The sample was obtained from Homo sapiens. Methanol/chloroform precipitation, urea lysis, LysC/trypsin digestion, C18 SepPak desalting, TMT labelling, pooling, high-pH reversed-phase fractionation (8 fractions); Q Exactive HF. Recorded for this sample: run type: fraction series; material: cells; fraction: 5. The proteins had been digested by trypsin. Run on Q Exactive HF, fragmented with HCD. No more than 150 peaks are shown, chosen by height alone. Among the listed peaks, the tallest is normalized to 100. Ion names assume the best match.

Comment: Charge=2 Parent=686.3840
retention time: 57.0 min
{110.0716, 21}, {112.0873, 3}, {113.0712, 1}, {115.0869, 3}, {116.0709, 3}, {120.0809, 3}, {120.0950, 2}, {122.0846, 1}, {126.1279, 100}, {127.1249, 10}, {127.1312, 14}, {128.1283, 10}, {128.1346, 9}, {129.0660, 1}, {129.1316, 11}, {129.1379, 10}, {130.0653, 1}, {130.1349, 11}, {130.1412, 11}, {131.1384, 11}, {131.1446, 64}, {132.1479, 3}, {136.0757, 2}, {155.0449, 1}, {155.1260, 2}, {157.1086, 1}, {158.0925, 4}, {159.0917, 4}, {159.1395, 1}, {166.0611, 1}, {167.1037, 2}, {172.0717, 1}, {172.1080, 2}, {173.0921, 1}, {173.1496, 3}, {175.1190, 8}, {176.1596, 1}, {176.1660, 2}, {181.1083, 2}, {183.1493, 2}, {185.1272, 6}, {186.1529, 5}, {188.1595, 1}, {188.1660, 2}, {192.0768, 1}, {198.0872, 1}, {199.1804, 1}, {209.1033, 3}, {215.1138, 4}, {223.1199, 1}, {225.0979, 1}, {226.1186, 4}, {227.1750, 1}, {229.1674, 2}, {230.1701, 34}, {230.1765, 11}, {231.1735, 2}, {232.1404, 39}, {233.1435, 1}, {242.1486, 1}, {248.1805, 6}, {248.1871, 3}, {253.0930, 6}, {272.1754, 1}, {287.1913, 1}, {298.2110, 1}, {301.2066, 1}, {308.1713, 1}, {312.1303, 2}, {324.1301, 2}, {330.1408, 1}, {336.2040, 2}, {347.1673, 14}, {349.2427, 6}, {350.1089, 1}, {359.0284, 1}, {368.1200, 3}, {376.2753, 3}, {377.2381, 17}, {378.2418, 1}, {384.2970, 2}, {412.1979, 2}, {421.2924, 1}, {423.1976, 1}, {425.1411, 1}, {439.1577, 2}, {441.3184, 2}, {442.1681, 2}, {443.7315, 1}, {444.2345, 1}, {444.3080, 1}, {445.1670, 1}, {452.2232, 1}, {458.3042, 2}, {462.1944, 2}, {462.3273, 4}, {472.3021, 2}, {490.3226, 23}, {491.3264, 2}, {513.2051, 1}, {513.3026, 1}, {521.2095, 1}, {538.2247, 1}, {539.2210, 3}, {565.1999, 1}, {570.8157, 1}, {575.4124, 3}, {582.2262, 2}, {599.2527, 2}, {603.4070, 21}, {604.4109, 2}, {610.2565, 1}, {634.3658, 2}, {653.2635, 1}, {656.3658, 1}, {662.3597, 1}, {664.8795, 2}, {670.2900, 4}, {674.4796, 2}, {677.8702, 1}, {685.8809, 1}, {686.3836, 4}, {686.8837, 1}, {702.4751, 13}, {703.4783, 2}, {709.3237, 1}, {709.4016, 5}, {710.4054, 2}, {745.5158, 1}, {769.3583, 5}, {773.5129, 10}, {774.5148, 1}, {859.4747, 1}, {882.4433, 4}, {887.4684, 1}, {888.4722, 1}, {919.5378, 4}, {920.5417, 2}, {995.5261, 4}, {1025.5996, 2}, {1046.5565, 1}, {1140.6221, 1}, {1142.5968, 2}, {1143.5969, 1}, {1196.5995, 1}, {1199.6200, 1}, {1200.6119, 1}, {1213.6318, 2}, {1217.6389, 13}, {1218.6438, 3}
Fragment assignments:
- H immonium, 110.07
- R-NH3 immonium, 112.09
- F immonium, 120.08
- reporter, 126.13
- reporter, 127.12
- reporter, 127.13
- reporter, 128.13
- reporter, 128.13
- reporter, 129.13
- reporter, 129.14
- reporter, 130.13
- reporter, 130.14
- reporter, 131.14
- reporter, 131.14
- reporter M+1, 132.15
- y1-H2O, 157.11
- y1-NH3, 158.09
- y1, 175.12
- AH-CO internal, 181.11
- LI-CO internal, 199.18
- AH internal, 209.10
- y2-NH3, 215.11
- HD-CO internal, 225.10
- LI internal, 227.18
- intact tag, 230.17
- intact tag M+1, 231.17
- y2, 232.14
- y2 M+1, 233.14
- HD internal, 253.09
- VAH internal, 308.17
- AHD internal, 324.13
- y3-NH3, 330.14
- y3, 347.17
- a1, 349.24
- HDD internal, 368.12
- b1, 377.24
- b1 M+1, 378.24
- VAHD internal, 423.20
- HDDG internal, 425.14
- AHDD internal, 439.16
- y4-NH3, 445.17
- y4, 462.19
- a2, 462.33
- b2, 490.32
- b2 M+1, 491.33
- b7++, 513.30
- b8++, 570.82
- a3, 575.41
- y5-NH3, 582.23
- y5, 599.25
- b3, 603.41
- b3 M+1, 604.41
- y6-NH3, 653.26
- y6, 670.29
- a4, 674.48
- precursor-NH3++, 677.87
- precursor++, 686.38
- precursor++ M+1, 686.88
- b4, 702.48
- b4 M+1, 703.48
- a5, 745.52
- y7, 769.36
- b5, 773.51
- b5 M+1, 774.51
- y8, 882.44
- y9, 995.53
- b7, 1025.60
- b8, 1140.62
Ranked matches:
1. (+229.16)-FLIVAHDDGR [0.99]
PTMs: a TMT 6/10/11-plex tag on the N-terminus; Formula: C59[13C]4H99N16[15N]O17; Explained intensity: 77%; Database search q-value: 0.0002; Species: Homo sapiens; Observed mass: 1370.753 Da; Order not fixed by the main ion series: none